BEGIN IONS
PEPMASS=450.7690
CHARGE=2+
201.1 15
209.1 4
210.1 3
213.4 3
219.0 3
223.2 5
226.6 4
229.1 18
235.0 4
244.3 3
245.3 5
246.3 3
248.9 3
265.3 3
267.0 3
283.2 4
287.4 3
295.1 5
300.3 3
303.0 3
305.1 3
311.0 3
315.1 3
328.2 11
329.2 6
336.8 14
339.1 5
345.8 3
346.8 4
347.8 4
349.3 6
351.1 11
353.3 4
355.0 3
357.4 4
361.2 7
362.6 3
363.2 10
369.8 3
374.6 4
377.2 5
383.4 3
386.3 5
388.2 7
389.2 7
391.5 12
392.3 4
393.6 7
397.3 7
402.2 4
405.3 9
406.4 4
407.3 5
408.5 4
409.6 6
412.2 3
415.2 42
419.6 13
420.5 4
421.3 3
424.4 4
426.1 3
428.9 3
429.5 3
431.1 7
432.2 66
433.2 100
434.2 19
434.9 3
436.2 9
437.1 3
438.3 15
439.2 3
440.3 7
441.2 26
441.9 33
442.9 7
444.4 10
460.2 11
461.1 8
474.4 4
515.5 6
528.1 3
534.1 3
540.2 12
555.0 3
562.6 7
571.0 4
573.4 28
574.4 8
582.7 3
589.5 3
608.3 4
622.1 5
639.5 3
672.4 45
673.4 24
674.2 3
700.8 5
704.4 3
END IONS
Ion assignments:
361.2,y2
460.2,y3
573.4,y4
672.4,y5
336.8,y5++
229.1,b2
328.2,b3
441.2,b4
540.2,b5
201.1,a2
441.9,precursor-H2O++
574.4,y4 13C
673.4,y5 13C
Sequence: DIVIVWR (85%)
PTMs: none
Theoretical neutral mass: 899.5229 Da
Bond coverage: 4 of 6
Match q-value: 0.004
Order not fixed by the main ion series: D1-I2, W6-R7

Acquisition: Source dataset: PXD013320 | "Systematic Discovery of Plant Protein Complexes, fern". Sample: Ceratopteris richardii. Conditions of this sample: run type: fraction series; material: frond extract; extract: native extract, size exclusion chromatography. The proteins underwent trypsin digestion. What were the spectra measured on? Orbitrap Fusion. Fragment m/z values are accurate only to about 0.5.